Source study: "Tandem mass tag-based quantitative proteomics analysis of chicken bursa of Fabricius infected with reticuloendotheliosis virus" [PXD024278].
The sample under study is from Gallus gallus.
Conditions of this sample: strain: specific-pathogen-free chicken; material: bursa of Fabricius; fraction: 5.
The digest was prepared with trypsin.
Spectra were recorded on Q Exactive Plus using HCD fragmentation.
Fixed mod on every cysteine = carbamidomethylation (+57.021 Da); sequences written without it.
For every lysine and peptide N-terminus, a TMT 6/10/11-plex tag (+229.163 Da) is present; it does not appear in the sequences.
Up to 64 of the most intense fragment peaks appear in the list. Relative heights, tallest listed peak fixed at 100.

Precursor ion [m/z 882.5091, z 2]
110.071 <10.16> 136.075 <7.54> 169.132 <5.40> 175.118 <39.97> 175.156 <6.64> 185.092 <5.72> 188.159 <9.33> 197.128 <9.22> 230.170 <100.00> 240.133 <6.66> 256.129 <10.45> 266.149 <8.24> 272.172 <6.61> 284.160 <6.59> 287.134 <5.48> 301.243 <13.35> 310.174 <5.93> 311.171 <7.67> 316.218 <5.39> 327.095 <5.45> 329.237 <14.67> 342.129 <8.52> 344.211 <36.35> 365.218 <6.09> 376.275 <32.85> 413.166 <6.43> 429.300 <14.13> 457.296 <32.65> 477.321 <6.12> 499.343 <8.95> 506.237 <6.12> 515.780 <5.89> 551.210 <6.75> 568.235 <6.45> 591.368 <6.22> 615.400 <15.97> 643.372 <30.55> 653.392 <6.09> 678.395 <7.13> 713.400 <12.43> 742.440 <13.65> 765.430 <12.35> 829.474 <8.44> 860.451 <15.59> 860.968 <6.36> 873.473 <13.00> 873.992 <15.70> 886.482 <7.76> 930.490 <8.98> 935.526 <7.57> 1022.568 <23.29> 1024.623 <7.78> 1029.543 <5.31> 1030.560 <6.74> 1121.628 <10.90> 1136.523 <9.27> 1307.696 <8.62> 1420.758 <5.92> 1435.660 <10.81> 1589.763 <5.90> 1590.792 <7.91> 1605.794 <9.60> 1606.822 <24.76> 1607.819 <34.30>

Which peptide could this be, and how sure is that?
  NLWVSGLSSNTK 99%

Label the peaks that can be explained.
whole tag 230.170 | a1+ 316.218 | b1+ 344.211 | y1+ 376.275 | a2+ 429.300 | b2+ 457.296 | y2+ 477.321 | y3+ 591.368 | b3+ 643.372 | y4+ 678.395 | b4+ 742.440 | y5+ 765.430 | b5+ 829.474 | parent-NH3++ 873.992 | b6+ 886.482 | y7+ 935.526 | y8+ 1022.568 | y9+ 1121.628 | y10+ 1307.696

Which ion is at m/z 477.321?
At m/z 477.321 the ion is y2+, which denotes the last 2 residues (TK), charge 1+.